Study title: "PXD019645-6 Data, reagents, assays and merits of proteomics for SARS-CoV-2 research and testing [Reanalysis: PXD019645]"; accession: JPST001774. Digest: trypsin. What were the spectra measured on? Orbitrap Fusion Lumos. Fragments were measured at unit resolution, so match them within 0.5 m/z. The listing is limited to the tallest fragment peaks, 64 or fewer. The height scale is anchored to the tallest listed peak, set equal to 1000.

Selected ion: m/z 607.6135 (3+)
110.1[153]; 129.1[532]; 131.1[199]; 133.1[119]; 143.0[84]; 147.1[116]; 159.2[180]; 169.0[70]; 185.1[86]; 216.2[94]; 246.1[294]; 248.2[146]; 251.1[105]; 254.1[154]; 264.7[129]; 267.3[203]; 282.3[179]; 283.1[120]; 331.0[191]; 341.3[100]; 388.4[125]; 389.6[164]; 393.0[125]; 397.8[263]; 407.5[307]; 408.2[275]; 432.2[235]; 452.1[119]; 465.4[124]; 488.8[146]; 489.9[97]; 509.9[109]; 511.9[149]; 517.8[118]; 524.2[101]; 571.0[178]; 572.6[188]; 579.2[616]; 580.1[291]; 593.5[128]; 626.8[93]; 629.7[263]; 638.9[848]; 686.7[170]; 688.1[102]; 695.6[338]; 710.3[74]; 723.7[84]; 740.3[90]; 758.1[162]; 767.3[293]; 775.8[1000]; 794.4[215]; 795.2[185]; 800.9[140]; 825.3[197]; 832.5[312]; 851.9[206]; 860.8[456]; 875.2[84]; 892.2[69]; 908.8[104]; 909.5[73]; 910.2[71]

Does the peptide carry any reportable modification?
Modified: yes (carbamidomethylation on C4 and carbamidomethylation on C14).

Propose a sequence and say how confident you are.
TGIC[+57.0215]IHETDSKGNC[+57.0215]TK
Certainty: confident

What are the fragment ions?
Imm-H	110.1
y1-H2O	129.1
a2	131.1
y1	147.1
b2	159.2
y2	248.2
b3-H2O	254.1
y3	408.2
b4	432.2
y5	579.2
y5 isotope	580.1
y11++	638.9
y12++	695.6
y13++	775.8
y7	794.4
y15++	860.8
y8-NH3	892.2
y8	909.5

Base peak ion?
Assignment for m/z 775.8: y13++, i.e. the last 13 residues (CIHETDSKGNCTK), charge 2+.

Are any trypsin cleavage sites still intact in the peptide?
The count is 1, after K11.